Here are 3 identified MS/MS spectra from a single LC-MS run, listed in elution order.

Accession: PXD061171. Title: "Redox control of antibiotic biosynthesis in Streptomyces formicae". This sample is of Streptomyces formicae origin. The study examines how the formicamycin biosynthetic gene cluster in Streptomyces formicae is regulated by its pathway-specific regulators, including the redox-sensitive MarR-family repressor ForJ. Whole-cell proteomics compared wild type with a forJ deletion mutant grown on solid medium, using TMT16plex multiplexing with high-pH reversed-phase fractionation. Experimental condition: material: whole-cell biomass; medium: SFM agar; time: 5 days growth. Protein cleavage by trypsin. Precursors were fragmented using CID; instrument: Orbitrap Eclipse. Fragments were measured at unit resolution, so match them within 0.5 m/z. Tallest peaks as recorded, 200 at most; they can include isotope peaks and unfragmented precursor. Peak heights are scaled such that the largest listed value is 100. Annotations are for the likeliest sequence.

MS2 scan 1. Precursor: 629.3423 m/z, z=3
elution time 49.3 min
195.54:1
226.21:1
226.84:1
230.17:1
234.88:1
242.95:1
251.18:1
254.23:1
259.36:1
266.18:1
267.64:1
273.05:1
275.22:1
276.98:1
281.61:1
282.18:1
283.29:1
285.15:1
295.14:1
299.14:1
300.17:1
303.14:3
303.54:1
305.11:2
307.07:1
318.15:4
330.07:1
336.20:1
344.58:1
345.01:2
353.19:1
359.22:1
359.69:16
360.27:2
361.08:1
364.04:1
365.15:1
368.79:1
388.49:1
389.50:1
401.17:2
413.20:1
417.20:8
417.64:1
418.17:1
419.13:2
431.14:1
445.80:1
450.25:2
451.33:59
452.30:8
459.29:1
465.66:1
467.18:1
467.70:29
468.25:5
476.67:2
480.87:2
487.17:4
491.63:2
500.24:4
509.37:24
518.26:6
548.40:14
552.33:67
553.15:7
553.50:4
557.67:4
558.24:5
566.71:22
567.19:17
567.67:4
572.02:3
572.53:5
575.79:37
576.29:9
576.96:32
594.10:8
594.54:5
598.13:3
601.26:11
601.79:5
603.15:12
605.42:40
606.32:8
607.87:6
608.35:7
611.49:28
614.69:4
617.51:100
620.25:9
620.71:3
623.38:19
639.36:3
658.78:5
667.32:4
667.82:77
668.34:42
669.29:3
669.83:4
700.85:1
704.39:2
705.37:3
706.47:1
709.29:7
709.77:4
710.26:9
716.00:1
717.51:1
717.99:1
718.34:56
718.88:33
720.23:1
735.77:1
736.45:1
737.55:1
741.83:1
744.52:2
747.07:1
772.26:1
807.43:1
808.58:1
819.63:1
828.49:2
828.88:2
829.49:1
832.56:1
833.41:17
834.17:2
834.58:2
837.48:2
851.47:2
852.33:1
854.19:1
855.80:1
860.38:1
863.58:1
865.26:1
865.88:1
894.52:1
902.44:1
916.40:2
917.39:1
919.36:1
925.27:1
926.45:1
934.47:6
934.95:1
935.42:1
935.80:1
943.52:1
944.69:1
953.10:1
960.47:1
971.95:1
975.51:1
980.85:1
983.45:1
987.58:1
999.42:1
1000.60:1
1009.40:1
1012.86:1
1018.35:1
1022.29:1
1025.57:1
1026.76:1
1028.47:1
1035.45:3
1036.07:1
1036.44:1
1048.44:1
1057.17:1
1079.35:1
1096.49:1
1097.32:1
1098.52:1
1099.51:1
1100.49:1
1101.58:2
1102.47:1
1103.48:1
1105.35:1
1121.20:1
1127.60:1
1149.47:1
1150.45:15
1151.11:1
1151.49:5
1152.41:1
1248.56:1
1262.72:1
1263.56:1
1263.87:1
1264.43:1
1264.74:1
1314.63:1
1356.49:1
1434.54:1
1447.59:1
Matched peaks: y1 at 451.33; y1 isotope at 452.30; b6^2 at 467.70; b7-H2O^2 at 509.37; y2 at 552.33; y2 isotope at 553.15; b8-H2O^2 at 566.71; b8^2 at 575.79; y3-H2O at 605.42; y3 at 623.38; b10-H2O^2 at 658.78; b10^2 at 667.82; b4 at 705.37; b4 isotope at 706.47; b11-H2O^2 at 709.29; b11^2 at 718.34; b5 at 833.41; b6 at 934.47; b7 at 1035.45; b8 at 1150.45
Suggested sequence: (tmtpro)-GNNDQTTDLATK(tmtpro) [99%]
Backbone bonds with an ion: 8 of 11
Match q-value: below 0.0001
Protein match: SD-repeat containing protein B domain-containing protein (KY5_0206c, A0A291Q152)

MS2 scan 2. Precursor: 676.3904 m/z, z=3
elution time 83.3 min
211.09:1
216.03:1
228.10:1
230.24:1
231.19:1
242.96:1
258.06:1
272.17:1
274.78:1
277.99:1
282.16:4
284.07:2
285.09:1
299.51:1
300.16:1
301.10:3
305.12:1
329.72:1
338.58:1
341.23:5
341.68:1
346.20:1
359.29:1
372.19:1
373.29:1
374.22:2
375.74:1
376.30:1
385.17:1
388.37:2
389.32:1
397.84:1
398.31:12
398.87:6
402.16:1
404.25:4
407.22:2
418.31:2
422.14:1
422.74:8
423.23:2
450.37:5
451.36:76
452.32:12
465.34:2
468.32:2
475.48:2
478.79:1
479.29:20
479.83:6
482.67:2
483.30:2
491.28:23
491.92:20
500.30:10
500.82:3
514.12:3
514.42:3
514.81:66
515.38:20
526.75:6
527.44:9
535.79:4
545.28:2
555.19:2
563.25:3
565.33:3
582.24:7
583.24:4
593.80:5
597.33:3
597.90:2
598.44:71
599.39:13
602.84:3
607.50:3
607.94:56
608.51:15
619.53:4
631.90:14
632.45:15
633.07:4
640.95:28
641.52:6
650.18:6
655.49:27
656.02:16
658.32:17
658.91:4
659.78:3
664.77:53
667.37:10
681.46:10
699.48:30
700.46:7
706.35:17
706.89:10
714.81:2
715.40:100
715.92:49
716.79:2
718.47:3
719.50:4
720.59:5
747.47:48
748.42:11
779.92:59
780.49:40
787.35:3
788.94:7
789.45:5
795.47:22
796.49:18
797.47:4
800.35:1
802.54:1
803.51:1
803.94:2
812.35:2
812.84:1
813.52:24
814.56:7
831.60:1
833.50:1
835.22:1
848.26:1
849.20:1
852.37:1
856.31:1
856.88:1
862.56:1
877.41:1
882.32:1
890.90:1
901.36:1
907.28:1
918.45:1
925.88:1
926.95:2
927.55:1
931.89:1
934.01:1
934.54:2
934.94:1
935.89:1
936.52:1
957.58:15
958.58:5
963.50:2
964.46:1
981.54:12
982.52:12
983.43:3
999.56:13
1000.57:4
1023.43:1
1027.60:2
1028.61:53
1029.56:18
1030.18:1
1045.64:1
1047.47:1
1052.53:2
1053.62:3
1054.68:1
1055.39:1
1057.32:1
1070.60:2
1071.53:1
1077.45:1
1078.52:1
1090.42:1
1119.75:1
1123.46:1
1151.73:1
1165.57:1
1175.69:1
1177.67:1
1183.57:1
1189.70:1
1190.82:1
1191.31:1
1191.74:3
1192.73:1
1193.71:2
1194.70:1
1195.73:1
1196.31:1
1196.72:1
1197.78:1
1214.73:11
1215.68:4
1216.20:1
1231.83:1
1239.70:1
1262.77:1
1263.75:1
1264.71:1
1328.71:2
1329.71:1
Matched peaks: b1 at 404.25; b7^2 at 422.74; y1 at 451.36; y1 isotope at 452.32; b8^2 at 479.29; y5^2 at 500.30; b3-H2O at 514.42; b9^2 at 514.81; y6^2 at 535.79; y2 at 598.44; y2 isotope at 599.39; b10^2 at 607.94; b4 at 619.53; y8-H2O^2 at 631.90; y8^2 at 640.95; b11-H2O^2 at 656.02; b11^2 at 664.77; y9-H2O^2 at 667.37; y3-H2O at 681.46; y3 at 699.48; y3 isotope at 700.46; b12-H2O^2 at 706.35; b12^2 at 715.40; a6 at 719.50; b6 at 747.47; b13-H2O^2 at 779.92; b13^2 at 788.94; y4-H2O at 795.47; y4 at 813.52; y4 isotope at 814.56; b8 at 957.58; b8 isotope at 958.58; y5-H2O at 981.54; y5-NH3 at 982.52; y5-NH3 isotope at 983.43; y5 at 999.56; y5 isotope at 1000.57; b9 at 1028.61; b9 isotope at 1029.56; y6-NH3 at 1053.62; y6-NH3 isotope at 1054.68; b10 at 1214.73; b10 isotope at 1215.68
Suggested sequence: (tmtpro)-VAGSGAPLAWNTFK(tmtpro) [99%]
Backbone bonds with an ion: 10 of 13
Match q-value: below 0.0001
Protein match: Uncharacterized protein (KY5_4551, A0A291QCZ3)

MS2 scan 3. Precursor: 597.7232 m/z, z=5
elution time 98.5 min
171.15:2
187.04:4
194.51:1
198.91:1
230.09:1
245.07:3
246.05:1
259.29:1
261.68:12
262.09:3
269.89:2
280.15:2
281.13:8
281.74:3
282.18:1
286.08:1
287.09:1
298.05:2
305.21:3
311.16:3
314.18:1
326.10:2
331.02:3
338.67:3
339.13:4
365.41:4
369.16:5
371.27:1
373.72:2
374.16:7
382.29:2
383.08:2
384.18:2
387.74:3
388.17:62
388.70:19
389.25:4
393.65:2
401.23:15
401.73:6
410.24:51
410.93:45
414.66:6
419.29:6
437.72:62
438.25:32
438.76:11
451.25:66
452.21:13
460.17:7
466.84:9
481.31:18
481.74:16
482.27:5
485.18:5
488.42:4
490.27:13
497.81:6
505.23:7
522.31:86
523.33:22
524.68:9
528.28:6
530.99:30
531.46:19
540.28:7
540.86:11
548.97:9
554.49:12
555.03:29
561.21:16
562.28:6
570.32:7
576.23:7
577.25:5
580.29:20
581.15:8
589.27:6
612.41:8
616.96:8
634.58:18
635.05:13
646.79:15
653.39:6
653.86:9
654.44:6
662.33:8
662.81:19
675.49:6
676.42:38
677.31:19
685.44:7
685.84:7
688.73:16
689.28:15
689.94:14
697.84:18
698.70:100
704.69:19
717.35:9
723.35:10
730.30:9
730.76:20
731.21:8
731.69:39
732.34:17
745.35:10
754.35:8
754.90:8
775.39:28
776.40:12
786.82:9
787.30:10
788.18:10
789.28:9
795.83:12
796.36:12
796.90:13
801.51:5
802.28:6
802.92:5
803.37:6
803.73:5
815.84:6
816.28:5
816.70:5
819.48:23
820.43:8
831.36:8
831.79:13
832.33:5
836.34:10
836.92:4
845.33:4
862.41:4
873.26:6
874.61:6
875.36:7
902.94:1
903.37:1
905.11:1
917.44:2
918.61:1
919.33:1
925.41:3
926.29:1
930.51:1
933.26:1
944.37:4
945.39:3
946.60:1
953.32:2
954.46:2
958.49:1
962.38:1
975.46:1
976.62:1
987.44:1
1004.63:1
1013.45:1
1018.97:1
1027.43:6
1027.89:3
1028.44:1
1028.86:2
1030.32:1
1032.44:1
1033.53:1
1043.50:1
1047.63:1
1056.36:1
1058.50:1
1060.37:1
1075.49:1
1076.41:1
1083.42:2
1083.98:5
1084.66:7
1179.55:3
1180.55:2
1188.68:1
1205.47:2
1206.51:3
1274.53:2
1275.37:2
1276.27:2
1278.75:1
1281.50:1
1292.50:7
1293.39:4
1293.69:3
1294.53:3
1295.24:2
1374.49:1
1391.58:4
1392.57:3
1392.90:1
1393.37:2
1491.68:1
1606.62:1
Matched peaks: y2^2 at 261.68; b5^2 at 388.17; y5^2 at 410.24; b1 at 419.29; b6^2 at 437.72; y1 at 451.25; y1 isotope at 452.21; y6^2 at 466.84; b2 at 490.27; y2 at 522.31; y2 isotope at 523.33; b3 at 561.21; b3 isotope at 562.28; b4 at 676.42; b4 isotope at 677.31; y10^2 at 697.84; b11-H2O^2 at 730.30; y11-H2O^2 at 745.35; y11^2 at 754.90; b5 at 775.39; b5 isotope at 776.40; b12-H2O^2 at 786.82; b12^2 at 795.83; y5-H2O at 801.51; y5 at 819.48; y5 isotope at 820.43; b13^2 at 831.79
Suggested sequence: (tmtpro)-NAADVVSDQSWLADEFIPTVAK(tmtpro) [99%]
Backbone bonds with an ion: 13 of 21
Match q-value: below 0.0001
Protein match: Malate dehydrogenase (mdh, A0A291QDZ5)